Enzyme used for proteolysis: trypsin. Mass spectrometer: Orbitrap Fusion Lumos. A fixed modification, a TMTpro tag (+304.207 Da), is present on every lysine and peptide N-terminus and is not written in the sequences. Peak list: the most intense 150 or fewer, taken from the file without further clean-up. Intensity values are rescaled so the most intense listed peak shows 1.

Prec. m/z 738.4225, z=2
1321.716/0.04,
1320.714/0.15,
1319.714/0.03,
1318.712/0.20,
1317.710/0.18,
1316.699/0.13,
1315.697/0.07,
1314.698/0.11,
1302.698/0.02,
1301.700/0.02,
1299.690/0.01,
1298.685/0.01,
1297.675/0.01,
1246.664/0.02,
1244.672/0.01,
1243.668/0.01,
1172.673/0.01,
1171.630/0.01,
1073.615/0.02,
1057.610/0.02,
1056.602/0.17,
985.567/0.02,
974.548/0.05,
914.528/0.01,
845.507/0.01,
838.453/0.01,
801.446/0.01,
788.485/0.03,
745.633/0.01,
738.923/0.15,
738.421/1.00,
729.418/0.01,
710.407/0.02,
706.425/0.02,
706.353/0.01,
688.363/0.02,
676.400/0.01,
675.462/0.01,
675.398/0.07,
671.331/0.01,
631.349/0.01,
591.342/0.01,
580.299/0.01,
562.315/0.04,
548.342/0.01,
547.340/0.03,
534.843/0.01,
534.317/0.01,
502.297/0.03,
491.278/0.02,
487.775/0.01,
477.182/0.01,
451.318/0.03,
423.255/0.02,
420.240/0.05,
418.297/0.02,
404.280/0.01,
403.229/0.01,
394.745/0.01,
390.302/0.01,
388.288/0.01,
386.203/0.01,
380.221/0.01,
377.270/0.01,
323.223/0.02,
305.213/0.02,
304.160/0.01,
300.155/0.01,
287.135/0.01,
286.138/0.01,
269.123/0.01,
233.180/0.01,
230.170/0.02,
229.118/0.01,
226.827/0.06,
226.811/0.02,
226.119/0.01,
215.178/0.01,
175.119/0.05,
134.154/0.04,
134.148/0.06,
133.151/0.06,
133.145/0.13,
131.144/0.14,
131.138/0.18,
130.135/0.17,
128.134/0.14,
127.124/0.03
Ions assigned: 175.119 (y1); 304.160 (y2); 403.229 (y3); 502.297 (y4); 688.363 (y6); 801.446 (y7); 914.528 (y8); 985.567 (y9); 1056.602 (y10); 420.240 (b1); 491.278 (b2); 562.315 (b3); 675.398 (b4); 788.485 (b5); 845.507 (b6); 974.548 (b7); 1073.615 (b8); 1172.673 (b9); 287.135 (y2-NH3); 386.203 (y3-NH3); 671.331 (y6-NH3); 534.317 (a3); 729.418 (precursor-H2O²⁺); 738.421 (precursor²⁺); 286.138 (int GEV); 300.155 (int IGE); 305.213 (tag ion); 127.124 (reporter); 128.134 (reporter); 130.135 (reporter); 131.138 (reporter); 131.144 (reporter); 133.145 (reporter); 133.151 (reporter); 134.148 (reporter); 134.154 (reporter); 676.400 (b4+i); 738.923 (precursor²⁺+i); 1057.610 (y10+i)
Peptide candidates: {"DAALIGEVVER": "secure"}
Molecular formula: C58[13C]7H111N15[15N]2O21; Precursor mass error: -0.8 ppm; Bonds covered: 10 of 10; Order taken from the database: none